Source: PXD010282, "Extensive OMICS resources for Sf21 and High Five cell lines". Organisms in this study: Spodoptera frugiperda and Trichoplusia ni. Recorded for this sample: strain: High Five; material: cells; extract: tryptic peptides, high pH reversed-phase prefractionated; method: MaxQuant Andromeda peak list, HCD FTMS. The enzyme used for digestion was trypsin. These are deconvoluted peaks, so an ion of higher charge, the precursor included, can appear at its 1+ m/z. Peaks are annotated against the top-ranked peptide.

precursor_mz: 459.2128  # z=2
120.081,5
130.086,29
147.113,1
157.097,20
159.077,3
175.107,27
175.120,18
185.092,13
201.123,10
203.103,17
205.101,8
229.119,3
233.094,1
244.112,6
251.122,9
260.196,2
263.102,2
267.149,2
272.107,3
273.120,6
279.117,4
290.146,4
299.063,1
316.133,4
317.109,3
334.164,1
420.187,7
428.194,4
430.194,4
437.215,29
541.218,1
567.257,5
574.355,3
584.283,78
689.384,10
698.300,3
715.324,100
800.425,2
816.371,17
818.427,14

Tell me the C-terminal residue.
Residue: arginine (R).

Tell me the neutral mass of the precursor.
Neutral mass = 2 × (m/z − 1.00728) = 916.411 Da.

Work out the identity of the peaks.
{"175.120": "y1", "290.146": "y2", "437.215": "y3", "584.283": "y4", "715.324": "y5", "816.371": "y6", "203.103": "b2", "273.120": "y2-NH3", "420.187": "y3-NH3", "567.257": "y4-NH3", "698.300": "y5-NH3", "185.092": "b2-H2O", "316.133": "b3-H2O", "175.107": "a2", "205.101": "int. TM-CO", "233.094": "int. TM", "251.122": "int. MF-CO", "263.102": "int. FD", "279.117": "int. MF", "120.081": "immonium F"}

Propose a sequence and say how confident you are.
TTMFFDR [99%]

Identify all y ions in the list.
y1, y2, y3, y4, y5 and y6.

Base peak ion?
m/z 715.324 is due to y5, that is, the last 5 residues (MFFDR), charge 1+.

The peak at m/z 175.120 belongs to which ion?
Peak at m/z 175.120, assigned y1: the last residue (R), charge 1+.

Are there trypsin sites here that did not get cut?
There are none.